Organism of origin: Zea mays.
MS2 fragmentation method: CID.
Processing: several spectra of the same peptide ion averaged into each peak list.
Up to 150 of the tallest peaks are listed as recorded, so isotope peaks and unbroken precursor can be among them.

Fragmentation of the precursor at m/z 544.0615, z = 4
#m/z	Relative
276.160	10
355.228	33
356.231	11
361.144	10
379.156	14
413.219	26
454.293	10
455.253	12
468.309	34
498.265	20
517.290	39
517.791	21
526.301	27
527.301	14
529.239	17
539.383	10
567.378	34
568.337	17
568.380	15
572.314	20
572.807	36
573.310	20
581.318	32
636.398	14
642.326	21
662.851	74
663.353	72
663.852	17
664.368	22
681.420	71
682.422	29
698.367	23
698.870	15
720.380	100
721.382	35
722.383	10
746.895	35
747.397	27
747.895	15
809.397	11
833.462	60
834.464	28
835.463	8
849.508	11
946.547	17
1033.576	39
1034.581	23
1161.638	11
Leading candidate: LLQLVNPAYQSLLGHLHTR, 99%
Modifications: none; Calculated monoisotopic mass: 2172.2168 Da; Share of listed intensity explained: 92%; Bonds covered: 14 of 18; Order not shown by the fragments: L1-Q3, G14-H15, T18-R19
Assigned peaks: 276.160 (y2), 413.219 (y3), 526.301 (y4), 720.380 (y6), 833.462 (y7), 946.547 (y8), 1033.576 (y9), 517.290 (y9++), 1161.638 (y10), 581.318 (y10++), 662.851 (y11++), 698.367 (y12++), 746.895 (y13++), 498.265 (y13+++), 355.228 (b3), 468.309 (b4), 567.378 (b5), 681.420 (b6), 849.508 (b8), 572.314 (y10-H2O++), 572.807 (y10-NH3++), 539.383 (a5), 361.144 (int. YQS-H2O), 379.156 (int. YQS), 454.293 (int. LQLV), 455.253 (int. QLVN), 356.231 (b3 isotope), 517.791 (y9++ isotope), 527.301 (y4 isotope), 568.380 (b5 isotope), 573.310 (y10-NH3++ isotope), 663.353 (y11++ isotope), 663.852 (y11++ 2nd isotope), 682.422 (b6 isotope), 698.870 (y12++ isotope), 721.382 (y6 isotope), 722.383 (y6 2nd isotope), 747.397 (y13++ isotope), 747.895 (y13++ 2nd isotope), 834.464 (y7 isotope), 835.463 (y7 2nd isotope), 1034.581 (y9 isotope)